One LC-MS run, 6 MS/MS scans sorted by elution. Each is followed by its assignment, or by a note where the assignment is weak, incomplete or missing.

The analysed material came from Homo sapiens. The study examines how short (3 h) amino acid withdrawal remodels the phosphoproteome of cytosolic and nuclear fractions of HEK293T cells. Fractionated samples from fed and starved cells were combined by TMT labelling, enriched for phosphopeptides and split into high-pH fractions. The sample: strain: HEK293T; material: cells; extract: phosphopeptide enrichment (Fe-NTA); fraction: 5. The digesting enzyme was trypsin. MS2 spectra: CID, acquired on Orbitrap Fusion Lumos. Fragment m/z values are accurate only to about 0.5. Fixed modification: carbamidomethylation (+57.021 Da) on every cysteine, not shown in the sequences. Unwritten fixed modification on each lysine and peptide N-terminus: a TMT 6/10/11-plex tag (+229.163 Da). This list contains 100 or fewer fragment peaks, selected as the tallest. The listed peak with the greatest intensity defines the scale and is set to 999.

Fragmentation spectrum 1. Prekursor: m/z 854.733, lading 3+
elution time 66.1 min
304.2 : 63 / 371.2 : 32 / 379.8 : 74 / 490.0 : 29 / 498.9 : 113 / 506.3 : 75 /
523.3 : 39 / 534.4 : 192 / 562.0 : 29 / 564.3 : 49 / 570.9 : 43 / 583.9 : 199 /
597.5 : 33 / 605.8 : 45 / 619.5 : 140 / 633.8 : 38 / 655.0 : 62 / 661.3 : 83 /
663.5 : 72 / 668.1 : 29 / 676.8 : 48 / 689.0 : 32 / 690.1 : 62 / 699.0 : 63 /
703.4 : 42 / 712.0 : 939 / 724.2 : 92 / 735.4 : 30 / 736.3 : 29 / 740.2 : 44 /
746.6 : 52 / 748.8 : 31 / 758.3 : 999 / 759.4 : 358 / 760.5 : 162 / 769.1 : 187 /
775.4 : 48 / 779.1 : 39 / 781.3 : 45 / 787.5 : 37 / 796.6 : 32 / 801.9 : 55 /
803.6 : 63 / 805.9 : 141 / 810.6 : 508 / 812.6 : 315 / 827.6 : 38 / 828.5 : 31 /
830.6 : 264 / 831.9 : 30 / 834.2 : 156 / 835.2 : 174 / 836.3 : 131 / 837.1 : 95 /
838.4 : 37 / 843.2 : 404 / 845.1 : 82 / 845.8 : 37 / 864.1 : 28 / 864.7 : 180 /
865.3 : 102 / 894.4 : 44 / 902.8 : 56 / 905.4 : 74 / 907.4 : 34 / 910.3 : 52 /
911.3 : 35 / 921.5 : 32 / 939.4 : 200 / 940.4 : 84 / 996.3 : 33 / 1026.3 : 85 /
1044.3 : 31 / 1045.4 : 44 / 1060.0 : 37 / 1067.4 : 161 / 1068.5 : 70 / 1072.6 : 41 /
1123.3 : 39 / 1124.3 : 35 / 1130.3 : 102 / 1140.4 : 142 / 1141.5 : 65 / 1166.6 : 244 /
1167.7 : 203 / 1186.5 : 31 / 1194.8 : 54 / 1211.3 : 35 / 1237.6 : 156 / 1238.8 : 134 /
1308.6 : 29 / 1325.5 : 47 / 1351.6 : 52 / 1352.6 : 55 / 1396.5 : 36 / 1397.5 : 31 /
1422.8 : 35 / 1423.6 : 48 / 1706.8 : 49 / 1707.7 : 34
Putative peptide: YLSMSQGAVANANS[+79.9663]TPPPYER (low, 55%); else YLSMSQGAVANANST[+79.9663]PPPYER (low, 45%)
Too few site-determining ions to place the modification firmly.
Interpreted peaks for the leading candidate: {"304.2": "y2", "498.9": "b7^2", "506.3": "b2", "534.4": "b8^2", "564.3": "y4", "583.9": "b9^2", "619.5": "b10^2", "661.3": "y5", "663.5": "y11^2", "712.0": "b12^2", "724.2": "b4", "758.3": "y6", "759.4": "y6 M+1", "769.1": "b13^2", "812.6": "y15^2", "843.2": "b14-H2O^2", "921.5": "b6-H2O", "939.4": "b6", "940.4": "b6 M+1", "1026.3": "y8", "1067.4": "b8", "1068.5": "b8 M+1", "1130.3": "b19^2", "1140.4": "y9", "1141.5": "y9 M+1", "1166.6": "b9", "1167.7": "b9 M+1", "1237.6": "b10", "1238.8": "b10 M+1", "1325.5": "y11", "1351.6": "b11", "1396.5": "y12", "1397.5": "y12 M+1", "1422.8": "b12", "1706.8": "b15-H3PO4", "1707.7": "b15-H3PO4 M+1"}

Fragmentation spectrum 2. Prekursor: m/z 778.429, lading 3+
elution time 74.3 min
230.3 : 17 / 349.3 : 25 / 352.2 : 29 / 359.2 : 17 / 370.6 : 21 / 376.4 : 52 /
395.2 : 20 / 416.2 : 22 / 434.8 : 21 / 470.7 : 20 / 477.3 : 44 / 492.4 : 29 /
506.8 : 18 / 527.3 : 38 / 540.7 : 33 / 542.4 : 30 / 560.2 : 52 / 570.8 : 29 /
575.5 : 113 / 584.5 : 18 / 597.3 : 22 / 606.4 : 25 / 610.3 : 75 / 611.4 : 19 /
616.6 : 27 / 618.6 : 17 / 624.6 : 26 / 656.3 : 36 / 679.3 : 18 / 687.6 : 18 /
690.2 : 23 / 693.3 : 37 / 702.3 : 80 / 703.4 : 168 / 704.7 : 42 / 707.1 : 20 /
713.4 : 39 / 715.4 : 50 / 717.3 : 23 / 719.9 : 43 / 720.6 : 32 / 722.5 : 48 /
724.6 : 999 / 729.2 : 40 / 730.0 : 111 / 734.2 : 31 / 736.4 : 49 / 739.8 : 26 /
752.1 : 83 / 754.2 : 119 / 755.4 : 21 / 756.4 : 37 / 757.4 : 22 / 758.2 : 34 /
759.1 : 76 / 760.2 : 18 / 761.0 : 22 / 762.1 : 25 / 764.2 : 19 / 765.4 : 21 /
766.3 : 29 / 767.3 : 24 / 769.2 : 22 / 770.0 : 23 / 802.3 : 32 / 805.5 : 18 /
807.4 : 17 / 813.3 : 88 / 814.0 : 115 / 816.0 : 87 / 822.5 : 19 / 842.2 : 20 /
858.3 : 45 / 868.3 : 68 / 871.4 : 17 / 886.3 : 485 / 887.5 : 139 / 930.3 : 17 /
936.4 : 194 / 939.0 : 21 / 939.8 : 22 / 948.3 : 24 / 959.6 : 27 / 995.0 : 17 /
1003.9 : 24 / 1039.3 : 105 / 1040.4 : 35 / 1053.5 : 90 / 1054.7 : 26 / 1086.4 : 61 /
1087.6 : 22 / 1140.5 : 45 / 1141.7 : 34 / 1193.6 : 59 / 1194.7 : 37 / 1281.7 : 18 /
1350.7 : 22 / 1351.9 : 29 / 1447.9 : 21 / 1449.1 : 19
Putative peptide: ADSGPTQPPLSLS[-18.0106]PAPETK (fairly high, 85%); else something else (very low, 15%)
Interpreted peaks: {"416.2": "b2", "477.3": "y2", "540.7": "b9^2", "560.2": "b4", "570.8": "y9^2", "597.3": "b10^2", "606.4": "y3", "703.4": "y4", "724.6": "y12^2", "756.4": "y5-H2O", "816.0": "b15^2", "886.3": "b7", "959.6": "y17^2", "1053.5": "y8", "1140.5": "y9", "1193.6": "b10", "1194.7": "b10 M+1", "1350.7": "y11", "1447.9": "y12", "1449.1": "y12 M+1"}

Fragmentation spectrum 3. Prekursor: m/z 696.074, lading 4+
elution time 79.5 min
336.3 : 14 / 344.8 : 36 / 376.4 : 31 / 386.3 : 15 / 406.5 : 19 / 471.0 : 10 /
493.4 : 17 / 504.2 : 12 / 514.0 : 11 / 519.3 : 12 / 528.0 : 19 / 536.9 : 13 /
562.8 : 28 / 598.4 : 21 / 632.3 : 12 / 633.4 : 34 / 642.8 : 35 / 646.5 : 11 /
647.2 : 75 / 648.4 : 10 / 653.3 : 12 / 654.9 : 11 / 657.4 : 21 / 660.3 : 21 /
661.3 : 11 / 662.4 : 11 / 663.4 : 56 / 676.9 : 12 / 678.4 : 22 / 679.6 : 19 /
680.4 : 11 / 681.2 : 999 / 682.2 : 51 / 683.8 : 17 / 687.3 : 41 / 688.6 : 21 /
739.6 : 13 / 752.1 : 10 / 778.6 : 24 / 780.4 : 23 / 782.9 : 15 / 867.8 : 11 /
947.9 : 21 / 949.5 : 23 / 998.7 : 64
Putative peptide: S[+79.9663]PHQLLS[+79.9663]PSSFSPSAT[+79.9663]PSQK (very low, 30%); else SPHQLLS[+79.9663]PSS[+79.9663]FSPSAT[+79.9663]PSQK (very low, 10%); else S[+79.9663]PHQLLS[+79.9663]PSSFSPS[+79.9663]ATPSQK (very low, 5%); else SPHQLLS[+79.9663]PS[+79.9663]SFSPSAT[+79.9663]PSQK (very low, 5%); else something else (low, 50%)
Too few site-determining ions to place the modification firmly.
Interpreted peaks for the leading candidate: {"344.8": "y4^2", "376.4": "y1", "562.8": "y8^2", "663.4": "b10-H3PO4^2", "688.6": "y4", "780.4": "b12-H3PO4^2", "947.9": "b15-H2O^2", "998.7": "b16-H3PO4^2"}

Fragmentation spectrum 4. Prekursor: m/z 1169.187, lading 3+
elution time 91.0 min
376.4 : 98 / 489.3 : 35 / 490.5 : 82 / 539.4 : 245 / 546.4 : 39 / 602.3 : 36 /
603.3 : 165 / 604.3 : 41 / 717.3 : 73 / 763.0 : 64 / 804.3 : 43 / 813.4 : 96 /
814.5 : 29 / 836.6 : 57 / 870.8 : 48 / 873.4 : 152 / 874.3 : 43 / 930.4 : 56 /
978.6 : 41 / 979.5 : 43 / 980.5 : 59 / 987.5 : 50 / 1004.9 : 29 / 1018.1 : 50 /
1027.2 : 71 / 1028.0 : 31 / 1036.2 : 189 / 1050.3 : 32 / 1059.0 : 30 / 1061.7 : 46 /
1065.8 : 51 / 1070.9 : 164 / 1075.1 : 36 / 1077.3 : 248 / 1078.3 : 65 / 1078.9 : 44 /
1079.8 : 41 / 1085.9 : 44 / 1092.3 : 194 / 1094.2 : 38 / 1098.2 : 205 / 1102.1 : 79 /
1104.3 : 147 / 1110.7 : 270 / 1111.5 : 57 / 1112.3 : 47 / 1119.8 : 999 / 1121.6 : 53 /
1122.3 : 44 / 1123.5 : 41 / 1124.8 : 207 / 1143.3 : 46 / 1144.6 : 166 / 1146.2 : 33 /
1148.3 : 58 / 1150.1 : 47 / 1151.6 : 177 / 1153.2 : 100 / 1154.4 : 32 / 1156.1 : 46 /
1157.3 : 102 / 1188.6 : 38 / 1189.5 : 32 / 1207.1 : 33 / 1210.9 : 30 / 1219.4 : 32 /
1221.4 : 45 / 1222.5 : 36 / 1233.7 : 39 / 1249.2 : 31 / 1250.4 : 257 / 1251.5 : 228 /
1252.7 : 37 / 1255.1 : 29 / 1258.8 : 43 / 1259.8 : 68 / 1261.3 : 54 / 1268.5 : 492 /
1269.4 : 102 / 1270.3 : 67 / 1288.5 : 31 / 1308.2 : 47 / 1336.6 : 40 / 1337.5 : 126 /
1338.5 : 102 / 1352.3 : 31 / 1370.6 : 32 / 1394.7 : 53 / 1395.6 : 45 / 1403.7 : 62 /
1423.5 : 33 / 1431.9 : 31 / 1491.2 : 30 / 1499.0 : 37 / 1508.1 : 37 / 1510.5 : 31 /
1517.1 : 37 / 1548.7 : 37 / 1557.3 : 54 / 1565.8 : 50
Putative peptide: MQNNSS[+79.9663]PSIS[+79.9663]PNTSFTSDGSPS[+79.9663]PLGGIK (low, 45%); else MQNNSS[+79.9663]PS[+79.9663]ISPNTSFTSDGSPS[+79.9663]PLGGIK (very low, 20%); else MQNNSSPS[+79.9663]IS[+79.9663]PNTSFTSDGSPS[+79.9663]PLGGIK (very low, 10%); else something else (very low, 25%)
Too few site-determining ions to place the modification firmly.
Interpreted peaks for the leading candidate: {"376.4": "y1", "490.5": "y8-H3PO4^2 or y7^2", "539.4": "y8^2", "546.4": "y3", "603.3": "y4 or b3", "717.3": "b4", "804.3": "b5", "813.4": "y6", "814.5": "y6 M+1", "873.4": "b6-H3PO4", "874.3": "b6-H3PO4 M+1", "930.4": "y16^2", "980.5": "y7", "1036.2": "y18^2", "1070.9": "y19-H3PO4^2", "1110.7": "y19-H2O^2", "1119.8": "y19^2", "1250.4": "b9-H2O", "1268.5": "b9", "1269.4": "b9 M+1", "1336.6": "y11", "1337.5": "b10-H3PO4", "1338.5": "b10-H3PO4 M+1"}

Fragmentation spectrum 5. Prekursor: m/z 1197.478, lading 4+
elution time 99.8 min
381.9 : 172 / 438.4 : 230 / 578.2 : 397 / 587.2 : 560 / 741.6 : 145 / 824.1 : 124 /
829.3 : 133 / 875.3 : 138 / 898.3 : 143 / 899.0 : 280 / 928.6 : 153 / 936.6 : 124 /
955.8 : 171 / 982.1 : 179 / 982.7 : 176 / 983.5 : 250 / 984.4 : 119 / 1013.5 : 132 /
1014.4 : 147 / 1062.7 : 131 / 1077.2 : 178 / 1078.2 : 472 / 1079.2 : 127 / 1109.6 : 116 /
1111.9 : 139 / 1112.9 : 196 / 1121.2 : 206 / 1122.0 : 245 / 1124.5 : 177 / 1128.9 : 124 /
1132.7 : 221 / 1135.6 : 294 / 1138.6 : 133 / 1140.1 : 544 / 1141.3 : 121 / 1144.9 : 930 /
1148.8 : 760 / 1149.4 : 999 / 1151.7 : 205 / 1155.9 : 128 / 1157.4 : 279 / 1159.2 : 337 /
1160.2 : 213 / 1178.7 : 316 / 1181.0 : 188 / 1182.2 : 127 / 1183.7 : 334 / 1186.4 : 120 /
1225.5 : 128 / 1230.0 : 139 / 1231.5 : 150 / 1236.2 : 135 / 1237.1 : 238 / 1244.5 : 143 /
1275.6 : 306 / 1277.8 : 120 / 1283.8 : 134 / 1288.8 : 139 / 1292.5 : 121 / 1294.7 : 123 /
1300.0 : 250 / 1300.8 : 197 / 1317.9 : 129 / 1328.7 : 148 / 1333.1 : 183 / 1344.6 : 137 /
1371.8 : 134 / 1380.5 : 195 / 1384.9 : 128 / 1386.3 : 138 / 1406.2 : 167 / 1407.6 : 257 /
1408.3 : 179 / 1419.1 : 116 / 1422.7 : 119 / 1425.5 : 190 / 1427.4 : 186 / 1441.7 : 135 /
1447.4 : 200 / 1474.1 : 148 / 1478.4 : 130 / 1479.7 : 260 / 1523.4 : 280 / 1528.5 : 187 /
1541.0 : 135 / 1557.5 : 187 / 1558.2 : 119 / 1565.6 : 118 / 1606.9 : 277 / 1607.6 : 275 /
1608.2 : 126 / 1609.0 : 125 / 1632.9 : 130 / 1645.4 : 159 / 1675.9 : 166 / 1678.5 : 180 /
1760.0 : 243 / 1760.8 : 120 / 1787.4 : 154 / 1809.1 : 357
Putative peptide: AVGPAHLPSLPPDWQDDQSDNQS[+79.9663]DYS[+79.9663]VAS[+79.9663]EEGDEDFDER (very low, 15%); else AVGPAHLPSLPPDWQDDQS[+79.9663]DNQS[+79.9663]DYSVAS[+79.9663]EEGDEDFDER (very low, 10%); else AVGPAHLPSLPPDWQDDQS[+79.9663]DNQSDYS[+79.9663]VAS[+79.9663]EEGDEDFDER (very low, 5%); else something else (medium, 70%)
Too few site-determining ions to place the modification firmly.
Interpreted peaks for the leading candidate: {"381.9": "b6^2", "438.4": "b7^2", "587.2": "b10^2", "741.6": "b13^2", "1013.5": "b17^2", "1121.2": "b19^2", "1178.7": "b20^2", "1300.0": "b22^2", "1317.9": "y21^2", "1380.5": "y12-H3PO4", "1407.6": "y11", "1478.4": "y12", "1760.0": "y28^2"}

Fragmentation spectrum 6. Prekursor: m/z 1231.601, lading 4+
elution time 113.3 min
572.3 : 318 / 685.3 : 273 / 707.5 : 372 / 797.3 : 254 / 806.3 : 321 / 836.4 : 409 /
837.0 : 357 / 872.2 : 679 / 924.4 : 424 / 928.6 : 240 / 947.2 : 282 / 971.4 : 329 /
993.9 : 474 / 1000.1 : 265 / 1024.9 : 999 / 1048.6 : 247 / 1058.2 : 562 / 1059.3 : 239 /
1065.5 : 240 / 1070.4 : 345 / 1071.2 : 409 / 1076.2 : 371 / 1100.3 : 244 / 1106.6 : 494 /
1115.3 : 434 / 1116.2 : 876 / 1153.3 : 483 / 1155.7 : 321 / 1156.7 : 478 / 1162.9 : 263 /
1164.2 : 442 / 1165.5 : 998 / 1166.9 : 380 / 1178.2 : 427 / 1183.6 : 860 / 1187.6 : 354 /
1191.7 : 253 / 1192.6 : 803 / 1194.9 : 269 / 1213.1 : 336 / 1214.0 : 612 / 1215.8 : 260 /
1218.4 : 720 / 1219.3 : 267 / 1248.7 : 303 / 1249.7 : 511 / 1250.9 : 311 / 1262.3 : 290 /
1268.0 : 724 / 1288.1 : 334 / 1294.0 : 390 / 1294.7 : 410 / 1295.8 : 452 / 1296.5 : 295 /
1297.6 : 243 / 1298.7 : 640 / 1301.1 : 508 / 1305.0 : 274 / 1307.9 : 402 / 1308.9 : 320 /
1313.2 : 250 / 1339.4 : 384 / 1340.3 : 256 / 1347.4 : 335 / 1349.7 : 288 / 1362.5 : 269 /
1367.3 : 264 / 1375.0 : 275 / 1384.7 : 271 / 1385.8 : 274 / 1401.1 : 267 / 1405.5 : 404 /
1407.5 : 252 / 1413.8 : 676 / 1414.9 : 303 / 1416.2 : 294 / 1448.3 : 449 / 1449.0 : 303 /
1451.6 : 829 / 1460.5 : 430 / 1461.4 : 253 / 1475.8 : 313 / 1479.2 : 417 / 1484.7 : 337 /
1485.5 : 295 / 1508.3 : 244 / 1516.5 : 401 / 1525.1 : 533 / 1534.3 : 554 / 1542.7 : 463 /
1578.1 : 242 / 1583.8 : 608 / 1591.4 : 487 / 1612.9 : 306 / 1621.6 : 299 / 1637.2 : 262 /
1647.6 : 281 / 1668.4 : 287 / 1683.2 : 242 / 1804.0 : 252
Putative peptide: LQAYLEEHAEEEANEEDVLGDET[+79.9663]EEEETKPIELPVK with an M+1 precursor (medium, 70%); else LQAYLEEHAEEEANEEDVLGDETEEEET[+79.9663]KPIELPVK with an M+1 precursor (very low, 15%); else LQAYLEEHAEEEAN[+0.9840]EEDVLGDET[+79.9663]EEEETKPIELPVK (very low, 10%)
Interpreted peaks for the leading candidate: {"572.3": "y3", "707.5": "b10^2", "872.2": "b13^2", "1000.1": "y13^2", "1024.9": "y7", "1048.6": "a7", "1058.2": "b16^2", "1214.0": "y27^3 or b8", "1307.9": "b21^2", "1347.4": "y19^2", "1413.8": "b10 or b23-H3PO4^2"}